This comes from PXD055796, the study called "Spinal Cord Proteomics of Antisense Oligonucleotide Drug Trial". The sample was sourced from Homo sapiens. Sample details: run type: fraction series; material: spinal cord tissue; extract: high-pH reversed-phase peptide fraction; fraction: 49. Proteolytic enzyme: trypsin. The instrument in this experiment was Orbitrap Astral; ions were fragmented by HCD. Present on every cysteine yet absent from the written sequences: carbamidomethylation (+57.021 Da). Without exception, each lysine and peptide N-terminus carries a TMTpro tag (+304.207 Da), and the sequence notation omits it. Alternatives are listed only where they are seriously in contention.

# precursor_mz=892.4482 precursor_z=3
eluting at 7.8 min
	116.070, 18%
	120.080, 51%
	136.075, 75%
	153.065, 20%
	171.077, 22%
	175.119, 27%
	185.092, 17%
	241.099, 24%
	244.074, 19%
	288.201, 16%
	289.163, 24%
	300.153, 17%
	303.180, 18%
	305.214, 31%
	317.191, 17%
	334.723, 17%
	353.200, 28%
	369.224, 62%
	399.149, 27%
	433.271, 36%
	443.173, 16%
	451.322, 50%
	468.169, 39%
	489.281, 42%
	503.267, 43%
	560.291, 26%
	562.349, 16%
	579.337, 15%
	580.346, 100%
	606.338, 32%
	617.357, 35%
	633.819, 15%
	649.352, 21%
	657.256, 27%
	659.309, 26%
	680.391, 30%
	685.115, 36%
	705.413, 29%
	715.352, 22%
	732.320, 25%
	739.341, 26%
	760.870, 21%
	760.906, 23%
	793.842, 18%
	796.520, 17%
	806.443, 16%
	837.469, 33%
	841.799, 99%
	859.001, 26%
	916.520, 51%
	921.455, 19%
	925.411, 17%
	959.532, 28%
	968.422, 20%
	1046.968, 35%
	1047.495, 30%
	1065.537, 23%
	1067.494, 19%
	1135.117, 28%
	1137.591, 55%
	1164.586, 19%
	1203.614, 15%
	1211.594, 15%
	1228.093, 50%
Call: QFPEDGSVCTLPTEETEK
Match confidence: very likely
Mods: only the fixed ones
Molecular formula: C103[13C]14H185N23[15N]4O41S
Calculated monoisotopic mass: 2674.3293 Da
Precursor mass error: -2.4 ppm
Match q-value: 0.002
Species: Homo sapiens
Observed mass: 2674.323 Da
Fragment ions:
mz,ion
120.080,imm(F)
305.214,cleaved tag
399.149,int. PEDG
433.271,b1
451.322,y1
560.291,y7-H2O++
562.349,y2-H2O
580.346,b2
806.443,b4
921.455,b5
1047.495,b7-H2O
1065.537,b7
1137.591,y7
1164.586,b8